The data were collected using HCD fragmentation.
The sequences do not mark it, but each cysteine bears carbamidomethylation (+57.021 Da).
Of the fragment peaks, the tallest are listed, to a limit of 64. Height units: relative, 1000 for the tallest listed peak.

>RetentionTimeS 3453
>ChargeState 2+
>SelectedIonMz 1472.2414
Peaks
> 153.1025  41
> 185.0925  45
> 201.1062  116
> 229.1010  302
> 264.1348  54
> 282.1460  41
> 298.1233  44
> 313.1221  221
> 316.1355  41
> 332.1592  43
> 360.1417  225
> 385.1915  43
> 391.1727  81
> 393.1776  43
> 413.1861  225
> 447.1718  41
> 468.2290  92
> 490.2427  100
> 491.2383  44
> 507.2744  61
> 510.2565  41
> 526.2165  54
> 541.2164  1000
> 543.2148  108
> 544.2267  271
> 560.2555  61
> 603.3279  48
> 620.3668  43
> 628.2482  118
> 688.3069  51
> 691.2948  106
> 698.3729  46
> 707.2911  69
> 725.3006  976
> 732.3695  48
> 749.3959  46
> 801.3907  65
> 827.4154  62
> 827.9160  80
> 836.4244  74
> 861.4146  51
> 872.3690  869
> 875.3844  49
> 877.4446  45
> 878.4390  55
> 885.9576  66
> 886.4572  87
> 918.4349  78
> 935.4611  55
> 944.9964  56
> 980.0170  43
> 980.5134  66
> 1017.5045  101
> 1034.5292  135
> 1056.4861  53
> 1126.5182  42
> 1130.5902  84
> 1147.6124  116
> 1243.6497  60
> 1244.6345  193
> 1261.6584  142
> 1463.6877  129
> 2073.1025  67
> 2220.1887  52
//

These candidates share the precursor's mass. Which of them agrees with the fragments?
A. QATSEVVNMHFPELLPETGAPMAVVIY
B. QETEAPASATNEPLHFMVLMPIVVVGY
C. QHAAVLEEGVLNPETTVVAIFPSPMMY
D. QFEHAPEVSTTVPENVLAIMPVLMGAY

Selected: C, QHAAVLEEGVLNPETTVVAIFPSPMMY. Matched b and y fragment ions: 0 for A, 0 for B, 13 for C and 1 for D.

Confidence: 0.99
Peaks accounted for: internal PS 185.0925; internal PM-CO 201.1062; internal PM 229.1010; internal PSP-H2O 264.1348; internal PSP 282.1460; internal SPM-H2O 298.1233; y2 313.1221; internal SPM 316.1355; internal FPS 332.1592; internal PMM 360.1417; b4-NH3 391.1727; internal PSPM 413.1861; internal SPMM 447.1718; b5-NH3 490.2427; y4 541.2164; internal PSPMM 544.2267; b6-NH3 603.3279; y5 628.2482; y6-H2O 707.2911; y6 725.3006; b7-NH3 732.3695; b7 749.3959; b16-H2O 2+ 836.4244; b8-NH3 861.4146; y7 872.3690; b8 878.4390; b17-H2O 2+ 885.9576; b17-NH3 2+ 886.4572; b9-NH3 918.4349; b9 935.4611; b19 2+ 980.0170; b19 2+ M+1 980.5134; b10-NH3 1017.5045; b10 1034.5292; y9 1056.4861; b11-NH3 1130.5902; b11 1147.6124; b12-H2O 1243.6497; b12-NH3 1244.6345; b12 1261.6584